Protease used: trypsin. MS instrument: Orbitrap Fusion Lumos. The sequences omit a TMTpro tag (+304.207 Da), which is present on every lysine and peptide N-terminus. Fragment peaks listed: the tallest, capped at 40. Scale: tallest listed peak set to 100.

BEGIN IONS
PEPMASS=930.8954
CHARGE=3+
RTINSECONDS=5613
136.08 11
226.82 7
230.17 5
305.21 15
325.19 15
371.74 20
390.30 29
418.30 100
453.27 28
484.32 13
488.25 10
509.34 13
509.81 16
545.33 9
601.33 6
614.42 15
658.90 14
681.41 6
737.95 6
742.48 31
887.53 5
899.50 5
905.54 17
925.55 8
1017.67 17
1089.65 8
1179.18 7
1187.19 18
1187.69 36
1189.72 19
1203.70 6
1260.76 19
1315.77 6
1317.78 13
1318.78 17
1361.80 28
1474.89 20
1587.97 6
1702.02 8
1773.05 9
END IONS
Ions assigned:
y4	484.32
y6 +TK	1017.67
y6(2+)	509.34
y8 +GD	1189.72
y9 +A	1260.76
y10 +T	1361.80
y10(2+)	681.41
y11 +L	1474.89
y11(2+)	737.95
y12 +L	1587.97
y13 +N	1702.02
y14 +A	1773.05
y19(2+)	1187.19
b1 +I	418.30
b3 +PV	614.42
b4 +Q	742.48
b5 +Y	905.54
b8 +LAN	1203.70
b5-H2O	887.53
a1	390.30
internal PVQ	325.19
internal PVQY	488.25
internal PVQYL	601.33
immonium Y	136.08
whole tag	305.21
y19(2+) isotope	1187.69
First choice: IPVQYLANLLTAGDTKPVLR
Assignment confidence: 99%
Modifications: only the fixed ones; Monoisotopic mass: 2789.6664 Da; Mass error: -0.7 ppm; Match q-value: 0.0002; Measured neutral mass: 2789.664 Da